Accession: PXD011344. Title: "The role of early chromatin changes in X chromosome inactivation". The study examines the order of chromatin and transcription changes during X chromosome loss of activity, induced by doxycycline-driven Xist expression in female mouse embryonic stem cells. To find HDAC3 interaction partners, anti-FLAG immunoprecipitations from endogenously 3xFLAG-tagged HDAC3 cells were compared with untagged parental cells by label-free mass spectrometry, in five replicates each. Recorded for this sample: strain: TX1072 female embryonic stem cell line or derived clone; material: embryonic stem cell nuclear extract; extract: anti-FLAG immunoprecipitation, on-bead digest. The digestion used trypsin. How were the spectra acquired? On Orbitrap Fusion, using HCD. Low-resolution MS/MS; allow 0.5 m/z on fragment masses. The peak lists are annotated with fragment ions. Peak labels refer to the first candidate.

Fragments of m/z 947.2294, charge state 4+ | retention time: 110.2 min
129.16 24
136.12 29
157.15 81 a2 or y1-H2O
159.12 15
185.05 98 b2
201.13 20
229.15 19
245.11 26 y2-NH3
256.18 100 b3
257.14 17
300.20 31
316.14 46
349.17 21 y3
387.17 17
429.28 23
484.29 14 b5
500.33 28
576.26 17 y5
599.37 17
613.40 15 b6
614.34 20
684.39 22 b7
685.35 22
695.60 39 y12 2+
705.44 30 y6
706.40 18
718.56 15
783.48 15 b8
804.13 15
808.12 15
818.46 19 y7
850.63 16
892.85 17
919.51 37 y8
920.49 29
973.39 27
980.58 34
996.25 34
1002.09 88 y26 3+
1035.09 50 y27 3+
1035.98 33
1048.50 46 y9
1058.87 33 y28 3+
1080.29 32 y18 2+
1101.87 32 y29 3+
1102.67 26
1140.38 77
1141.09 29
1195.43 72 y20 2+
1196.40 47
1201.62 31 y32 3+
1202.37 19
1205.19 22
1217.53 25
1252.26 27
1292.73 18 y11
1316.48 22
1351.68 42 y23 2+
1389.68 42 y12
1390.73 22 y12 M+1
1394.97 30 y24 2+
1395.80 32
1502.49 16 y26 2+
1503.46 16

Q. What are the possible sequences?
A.
  ALALDEAVSQSAQITEFHDKIEPMLETLENLSSR, probability 99%

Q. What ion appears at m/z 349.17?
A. m/z 349.17 corresponds to y3, i.e. the last 3 residues (SSR), charge 1+.

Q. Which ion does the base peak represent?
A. The ion b3 gives the peak at m/z 256.18; it corresponds to the first 3 residues (ALA), charge 1+.